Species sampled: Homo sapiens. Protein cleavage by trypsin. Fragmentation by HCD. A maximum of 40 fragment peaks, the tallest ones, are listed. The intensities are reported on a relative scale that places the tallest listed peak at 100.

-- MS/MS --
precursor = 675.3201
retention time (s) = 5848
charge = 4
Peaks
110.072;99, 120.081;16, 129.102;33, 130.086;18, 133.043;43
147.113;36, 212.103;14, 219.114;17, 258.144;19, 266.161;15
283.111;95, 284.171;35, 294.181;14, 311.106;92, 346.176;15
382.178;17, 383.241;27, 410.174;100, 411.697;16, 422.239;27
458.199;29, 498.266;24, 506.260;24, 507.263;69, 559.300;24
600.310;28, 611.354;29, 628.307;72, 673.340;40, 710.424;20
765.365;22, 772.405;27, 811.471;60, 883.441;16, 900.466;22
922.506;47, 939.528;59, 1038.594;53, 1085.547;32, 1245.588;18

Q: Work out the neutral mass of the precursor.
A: 2697.251 Da. Working: subtract the proton mass 1.00728 from the m/z, then multiply by 4.

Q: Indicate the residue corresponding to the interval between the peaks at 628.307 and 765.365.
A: The residue matching the gap of 137.058 is histidine (H), residue mass 137.059.

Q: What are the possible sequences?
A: RGEDGLHGIVSC[Carbamidomethyl]TAC[Carbamidomethyl]GQQVNHFQK, 99%

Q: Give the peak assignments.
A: [(110.072, "Imm-H"), (628.307, "b6"), (133.043, "Imm-C(cam)"), (673.340, "y5"), (147.113, "y1"), (129.102, "y1-H2O"), (1085.547, "y9"), (458.199, "b4"), (600.310, "a6"), (422.239, "y3"), (772.405, "y6"), (506.260, "y8-NH3++"), (559.300, "y4"), (765.365, "b7"), (900.466, "y7"), (258.144, "y6+++"), (130.086, "y1-NH3"), (1245.588, "y10"), (120.081, "Imm-F"), (883.441, "y7-NH3"), (411.697, "b8++")]

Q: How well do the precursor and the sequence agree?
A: By calculation the m/z is 675.3198, which means an error of +0.5 ppm.

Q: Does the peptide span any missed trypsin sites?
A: 1 found, after R1.

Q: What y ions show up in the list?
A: y1, y3, y4, y5, y6, y7, y9 and y10.

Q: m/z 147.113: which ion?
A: It is y1 at m/z 147.113: the last residue (K), charge 1+.